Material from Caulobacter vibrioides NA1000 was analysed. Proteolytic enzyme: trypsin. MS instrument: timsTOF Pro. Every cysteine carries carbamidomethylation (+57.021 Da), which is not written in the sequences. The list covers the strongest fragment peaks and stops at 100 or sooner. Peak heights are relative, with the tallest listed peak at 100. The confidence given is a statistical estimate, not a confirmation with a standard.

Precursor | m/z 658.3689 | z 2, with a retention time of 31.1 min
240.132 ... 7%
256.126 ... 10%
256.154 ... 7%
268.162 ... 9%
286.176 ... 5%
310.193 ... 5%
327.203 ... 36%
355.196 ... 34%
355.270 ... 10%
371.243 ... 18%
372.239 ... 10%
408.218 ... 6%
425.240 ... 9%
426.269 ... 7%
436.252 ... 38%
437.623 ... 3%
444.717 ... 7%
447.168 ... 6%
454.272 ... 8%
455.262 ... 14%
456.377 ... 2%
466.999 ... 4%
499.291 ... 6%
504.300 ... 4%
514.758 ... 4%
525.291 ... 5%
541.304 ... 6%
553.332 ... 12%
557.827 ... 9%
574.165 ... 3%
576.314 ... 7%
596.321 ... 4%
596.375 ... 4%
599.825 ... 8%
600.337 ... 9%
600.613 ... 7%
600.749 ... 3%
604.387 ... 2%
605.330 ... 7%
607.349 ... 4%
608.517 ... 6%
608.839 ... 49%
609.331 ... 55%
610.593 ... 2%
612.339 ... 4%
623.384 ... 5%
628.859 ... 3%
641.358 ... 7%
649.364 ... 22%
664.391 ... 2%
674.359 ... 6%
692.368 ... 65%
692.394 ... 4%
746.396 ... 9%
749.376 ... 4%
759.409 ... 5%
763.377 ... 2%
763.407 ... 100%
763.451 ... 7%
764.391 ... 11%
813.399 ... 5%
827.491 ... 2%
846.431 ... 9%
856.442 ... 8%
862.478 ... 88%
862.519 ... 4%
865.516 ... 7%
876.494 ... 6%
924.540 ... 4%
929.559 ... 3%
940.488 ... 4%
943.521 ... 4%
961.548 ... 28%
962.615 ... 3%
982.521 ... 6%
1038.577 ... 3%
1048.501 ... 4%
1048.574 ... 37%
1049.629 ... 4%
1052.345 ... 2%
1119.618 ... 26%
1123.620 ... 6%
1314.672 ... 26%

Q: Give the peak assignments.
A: 371.243 y3 | 605.330 y5 | 692.368 y6 | 763.407 y7 | 862.478 y8 | 961.548 y9 | 1048.574 y10 | 1119.618 y11 | 608.839 y12(2+) | 268.162 b3 | 355.196 b4 | 454.272 b5 | 553.332 b6 | 674.359 y6-H2O | 746.396 y7-NH3 | 943.521 y9-H2O | 599.825 y12-H2O(2+) | 436.252 b5-H2O | 856.442 b9-H2O | 1123.620 b12-H2O | 327.203 a4 | 426.269 a5 | 649.364 precursor-H2O(2+) | 256.126 int PAS | 286.176 int SVV

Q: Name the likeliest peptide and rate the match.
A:
1. VPASVVASYAPVR, probability 0.99

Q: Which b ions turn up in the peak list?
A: b3, b4, b5 and b6.